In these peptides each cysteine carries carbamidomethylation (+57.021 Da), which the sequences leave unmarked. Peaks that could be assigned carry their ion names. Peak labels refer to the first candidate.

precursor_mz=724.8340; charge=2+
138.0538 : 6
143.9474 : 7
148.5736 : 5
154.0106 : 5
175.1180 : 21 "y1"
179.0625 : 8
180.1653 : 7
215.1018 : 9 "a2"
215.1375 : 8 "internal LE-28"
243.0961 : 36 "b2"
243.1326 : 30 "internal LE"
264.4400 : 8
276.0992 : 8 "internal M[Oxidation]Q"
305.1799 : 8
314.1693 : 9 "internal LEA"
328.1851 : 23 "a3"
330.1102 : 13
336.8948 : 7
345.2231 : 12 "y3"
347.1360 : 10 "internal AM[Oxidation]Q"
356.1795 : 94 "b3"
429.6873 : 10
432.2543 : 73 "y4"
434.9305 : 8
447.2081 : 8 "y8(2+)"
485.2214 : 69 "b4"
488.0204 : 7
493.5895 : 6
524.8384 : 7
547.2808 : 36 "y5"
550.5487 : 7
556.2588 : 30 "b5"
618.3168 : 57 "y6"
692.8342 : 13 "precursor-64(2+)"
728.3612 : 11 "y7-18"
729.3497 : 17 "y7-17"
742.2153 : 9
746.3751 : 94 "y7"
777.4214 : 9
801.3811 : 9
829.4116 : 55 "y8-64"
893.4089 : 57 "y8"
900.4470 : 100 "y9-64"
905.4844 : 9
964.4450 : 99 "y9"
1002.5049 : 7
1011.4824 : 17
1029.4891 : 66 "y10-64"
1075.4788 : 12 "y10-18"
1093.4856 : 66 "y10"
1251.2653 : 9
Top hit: [Formyl]-DVLEAM[Oxidation]QADSGIR
Certainty: 90%
Formula: C58H97N17O24S; Calculated monoisotopic mass: 1447.6613 Da; Cleavages seen: 10 of 12; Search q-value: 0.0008; Order not fixed by the main ion series: D1-V2, G11-I12

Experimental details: The protein sample was treated with trypsin for digestion. Acquisition details: instrument Orbitrap Fusion Lumos, fragmentation HCD.